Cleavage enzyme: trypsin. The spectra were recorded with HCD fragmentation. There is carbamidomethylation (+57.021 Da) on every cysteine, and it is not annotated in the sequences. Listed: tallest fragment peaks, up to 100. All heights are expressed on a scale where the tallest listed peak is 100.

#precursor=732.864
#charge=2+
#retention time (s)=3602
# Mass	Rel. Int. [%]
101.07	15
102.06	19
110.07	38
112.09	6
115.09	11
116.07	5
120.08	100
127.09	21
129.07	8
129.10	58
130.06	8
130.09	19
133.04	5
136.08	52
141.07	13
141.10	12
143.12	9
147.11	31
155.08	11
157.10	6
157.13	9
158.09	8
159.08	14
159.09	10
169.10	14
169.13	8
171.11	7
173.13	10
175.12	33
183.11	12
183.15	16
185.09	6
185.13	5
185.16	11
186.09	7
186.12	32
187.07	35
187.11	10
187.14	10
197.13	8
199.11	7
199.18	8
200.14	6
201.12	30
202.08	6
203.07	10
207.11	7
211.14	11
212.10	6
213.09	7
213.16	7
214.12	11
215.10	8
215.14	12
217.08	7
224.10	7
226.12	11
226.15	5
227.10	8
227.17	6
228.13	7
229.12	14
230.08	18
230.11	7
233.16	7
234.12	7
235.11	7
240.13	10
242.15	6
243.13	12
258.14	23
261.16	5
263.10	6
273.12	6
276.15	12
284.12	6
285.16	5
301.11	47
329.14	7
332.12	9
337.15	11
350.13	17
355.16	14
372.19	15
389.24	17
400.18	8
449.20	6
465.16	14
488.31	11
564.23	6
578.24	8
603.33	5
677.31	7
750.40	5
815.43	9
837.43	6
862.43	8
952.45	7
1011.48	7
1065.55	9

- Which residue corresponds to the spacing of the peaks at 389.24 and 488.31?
  Observed 99.07, residue mass 99.07, matched to valine (V).

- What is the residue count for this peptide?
  Number of residues: 13.

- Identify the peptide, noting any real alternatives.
  ADNVLDSFDVLEK (confidence 0.99)

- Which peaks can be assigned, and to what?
  102.06: imm. E, 120.08: imm. F, 129.10: y1-H2O, 130.09: y1-NH3, 147.11: y1, 159.08: a2, 187.07: b2, 258.14: y2-H2O, 273.12: a3, 276.15: y2, 301.11: b3, 329.14: internal-DNV, 332.12: internal-DSF-H2O, 350.13: internal-DSF, 372.19: a4, 389.24: y3, 400.18: b4, 449.20: internal-SFDV, 465.16: internal-DSFD, 488.31: y4, 603.33: y5, 750.40: y6, 837.43: y7, 952.45: y8, 1065.55: y9

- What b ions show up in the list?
  b2, b3 and b4.

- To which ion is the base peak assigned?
  The ion imm. F gives the peak at m/z 120.08; it corresponds to the immonium ion of phenylalanine.

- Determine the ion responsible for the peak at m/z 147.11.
  The ion observed at m/z 147.11 is y1. It represents the last residue (K), charge 1+.